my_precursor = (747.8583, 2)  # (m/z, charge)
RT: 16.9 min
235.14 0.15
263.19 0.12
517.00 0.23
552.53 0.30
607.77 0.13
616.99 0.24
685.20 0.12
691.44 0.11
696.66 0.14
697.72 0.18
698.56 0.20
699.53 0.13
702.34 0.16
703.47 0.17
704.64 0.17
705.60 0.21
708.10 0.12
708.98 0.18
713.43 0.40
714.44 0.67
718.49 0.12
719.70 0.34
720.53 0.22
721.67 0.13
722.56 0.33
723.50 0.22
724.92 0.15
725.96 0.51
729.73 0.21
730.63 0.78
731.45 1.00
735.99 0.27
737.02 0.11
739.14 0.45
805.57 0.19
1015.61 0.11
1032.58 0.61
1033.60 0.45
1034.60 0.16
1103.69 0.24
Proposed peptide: VYEAPNNTKDSEK
Confidence: probable
Modifications: none; Formula: C63H99N17O25; Monoisotopic mass: 1493.6998 Da; Precursor mass error: +1.5 ppm; Matched intensity: 28%; Cleavages seen: 4 of 12; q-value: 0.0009; Measured neutral mass: 1493.702 Da
Peak assignments: y9+ (1032.58) | y9++ (517.00) | y10+ (1103.69) | y10++ (552.53) | y11++ (616.99) | y12++ (698.56) | b2+ (263.19) | a2+ (235.14) | p-H2O++ (739.14) | y9+ iso1 (1033.60)

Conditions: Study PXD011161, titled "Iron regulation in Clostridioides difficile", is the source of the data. The sample originates from Clostridioides difficile 050-P50-2011. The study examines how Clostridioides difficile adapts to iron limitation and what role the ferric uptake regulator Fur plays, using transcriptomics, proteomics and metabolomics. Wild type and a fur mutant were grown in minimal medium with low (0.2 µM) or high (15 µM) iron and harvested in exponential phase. Recorded for this sample: material: cells (cytoplasmic proteome); genotype: wild type; treatment: low iron; dose: 0.2 µM iron; time: exponential growth phase; medium: Clostridium difficile minimal medium (CDMM). Digest: trypsin. The measurements used LTQ Orbitrap Elite as the mass spectrometer and CID for fragmentation. The fragment scans are low resolution (about ±0.5 m/z).